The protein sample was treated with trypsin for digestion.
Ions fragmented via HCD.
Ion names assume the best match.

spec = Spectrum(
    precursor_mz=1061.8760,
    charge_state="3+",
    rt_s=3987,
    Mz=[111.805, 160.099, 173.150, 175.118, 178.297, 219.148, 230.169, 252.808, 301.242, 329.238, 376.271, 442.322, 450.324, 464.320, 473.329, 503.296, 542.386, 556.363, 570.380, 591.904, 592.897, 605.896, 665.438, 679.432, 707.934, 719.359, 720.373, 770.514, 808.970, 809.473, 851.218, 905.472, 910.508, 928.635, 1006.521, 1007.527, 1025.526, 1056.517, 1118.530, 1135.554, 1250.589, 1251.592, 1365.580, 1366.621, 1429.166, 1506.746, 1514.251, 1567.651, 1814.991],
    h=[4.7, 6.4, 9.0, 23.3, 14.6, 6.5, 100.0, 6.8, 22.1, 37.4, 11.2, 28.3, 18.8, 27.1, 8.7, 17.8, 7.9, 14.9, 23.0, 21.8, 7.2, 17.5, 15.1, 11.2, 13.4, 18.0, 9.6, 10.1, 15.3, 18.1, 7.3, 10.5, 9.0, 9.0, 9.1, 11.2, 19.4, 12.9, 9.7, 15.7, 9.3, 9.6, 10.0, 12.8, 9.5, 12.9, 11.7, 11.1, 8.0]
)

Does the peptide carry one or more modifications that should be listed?
Yes. The peptide carries the following: a TMT 6/10/11-plex tag on the N-terminus and a TMT 6/10/11-plex tag on K4.

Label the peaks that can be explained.
175.118 y1 | 503.296 y4 | 719.359 y6 | 905.472 y8 | 1006.521 y9 | 1135.554 y10 | 1250.589 y11 | 1567.651 y14 | 329.238 b1 | 442.322 b2 | 570.380 b3 | 464.320 b4++ | 556.363 b6++ | 605.896 b7++ | 679.432 b8++ | 707.934 b9++ | 808.970 b11++ | 1118.530 y10-NH3 | 301.242 a1 | 542.386 a3 | 230.169 tag ion | 809.473 b11++ isotope | 1007.527 y9 isotope | 1251.592 y11 isotope

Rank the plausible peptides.
[+229.1629]-VLQK[+229.1629]PSVFGSDSDDDETSVSESLQR
Est. probability: 0.99

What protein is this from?
Nuclear speckle splicing regulatory protein 1 (Nsrp1, Q5NCR9, Mus musculus), residues 22 to 46.